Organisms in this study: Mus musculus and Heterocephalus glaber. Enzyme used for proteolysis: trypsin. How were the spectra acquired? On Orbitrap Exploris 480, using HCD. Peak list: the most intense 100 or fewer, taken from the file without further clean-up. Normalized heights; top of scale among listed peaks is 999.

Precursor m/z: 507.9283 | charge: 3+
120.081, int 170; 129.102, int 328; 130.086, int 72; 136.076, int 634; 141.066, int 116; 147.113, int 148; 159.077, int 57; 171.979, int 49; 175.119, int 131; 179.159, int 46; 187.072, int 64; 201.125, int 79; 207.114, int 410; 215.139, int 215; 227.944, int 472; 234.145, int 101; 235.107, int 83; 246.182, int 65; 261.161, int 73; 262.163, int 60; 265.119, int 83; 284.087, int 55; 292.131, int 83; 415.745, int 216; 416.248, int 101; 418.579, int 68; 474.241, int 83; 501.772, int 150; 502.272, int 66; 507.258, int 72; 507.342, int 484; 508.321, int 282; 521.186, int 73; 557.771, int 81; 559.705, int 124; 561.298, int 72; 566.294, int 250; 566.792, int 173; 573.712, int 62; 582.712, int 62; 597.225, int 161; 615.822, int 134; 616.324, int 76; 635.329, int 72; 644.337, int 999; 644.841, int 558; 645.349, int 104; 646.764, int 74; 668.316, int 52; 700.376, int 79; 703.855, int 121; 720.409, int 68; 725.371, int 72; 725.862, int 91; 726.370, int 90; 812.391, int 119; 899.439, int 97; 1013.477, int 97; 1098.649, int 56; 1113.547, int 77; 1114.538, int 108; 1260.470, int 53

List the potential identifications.
AYGVEGDLSEVARR
Reliability: 0.99

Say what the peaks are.
136.076 immonium Y; 159.077 int. EG-28; 175.119 y1; 187.072 int. EG; 201.125 int. LS; 207.114 a2; 235.107 b2; 292.131 b3; 415.745 y7^2; 416.248 y7^2 13C; 501.772 y9^2; 502.272 y9^2 13C; 557.771 y10-17^2; 566.294 y10^2; 566.792 y10^2 13C; 615.822 y11^2; 616.324 y11^2 13C; 635.329 y12-18^2; 644.337 y12^2; 644.841 y12^2 13C; 645.349 y12^2 13C2; 700.376 y6-17; 725.862 y13^2; 726.370 y13^2 13C; 1113.547 y10-18; 1114.538 y10-17

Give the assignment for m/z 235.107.
m/z 235.107 is assigned as b2, that is, the first 2 residues (AY), charge 1+.